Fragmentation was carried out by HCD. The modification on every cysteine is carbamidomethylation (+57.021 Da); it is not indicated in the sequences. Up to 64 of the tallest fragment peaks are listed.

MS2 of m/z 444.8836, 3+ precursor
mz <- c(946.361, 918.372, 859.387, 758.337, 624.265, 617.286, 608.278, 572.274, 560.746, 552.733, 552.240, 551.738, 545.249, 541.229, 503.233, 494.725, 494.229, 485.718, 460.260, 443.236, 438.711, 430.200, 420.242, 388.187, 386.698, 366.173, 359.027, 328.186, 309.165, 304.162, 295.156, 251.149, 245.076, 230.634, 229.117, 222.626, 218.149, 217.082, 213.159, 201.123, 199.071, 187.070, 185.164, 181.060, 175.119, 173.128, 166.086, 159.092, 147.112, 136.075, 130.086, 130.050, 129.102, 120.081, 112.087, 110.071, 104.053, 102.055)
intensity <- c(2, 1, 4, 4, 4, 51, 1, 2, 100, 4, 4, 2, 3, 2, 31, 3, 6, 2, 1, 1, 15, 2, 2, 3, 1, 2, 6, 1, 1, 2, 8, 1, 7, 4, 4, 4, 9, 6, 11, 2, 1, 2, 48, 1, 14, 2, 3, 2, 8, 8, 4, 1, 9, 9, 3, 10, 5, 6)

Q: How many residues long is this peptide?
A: Residue count: 11.

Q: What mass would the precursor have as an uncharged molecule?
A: 1331.629 Da; that is (m/z − 1.00728) times 3.

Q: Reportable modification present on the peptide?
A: No reportable modification.

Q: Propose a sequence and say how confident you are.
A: VLDETGEERER
Probability correct: 0.99
Runners-up: none in contention

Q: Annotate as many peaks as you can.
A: 175.119 y(1), 304.162 y(2), 460.260 y(3), 230.634 y(3)++, 295.156 y(4)++, 388.187 y(6)++, 438.711 y(7)++, 503.233 y(8)++, 560.746 y(9)++, 617.286 y(10)++, 213.159 b(2), 328.186 b(3), 443.236 y(3)-NH3, 572.274 y(4)-NH3, 758.337 y(6)-NH3, 859.387 y(7)-NH3, 430.200 y(7)-NH3++, 494.229 y(8)-H2O++, 551.738 y(9)-H2O++, 608.278 y(10)-H2O++, 185.164 a(2), 187.070 internal GE, 201.123 internal LD-CO, 217.082 internal DE-CO, 229.117 internal LD, 245.076 internal DE, 102.055 E immonium, 112.087 R-NH3 immonium

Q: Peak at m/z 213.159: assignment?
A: The signal at m/z 213.159 corresponds to b(2), namely the first 2 residues (VL), charge 1+.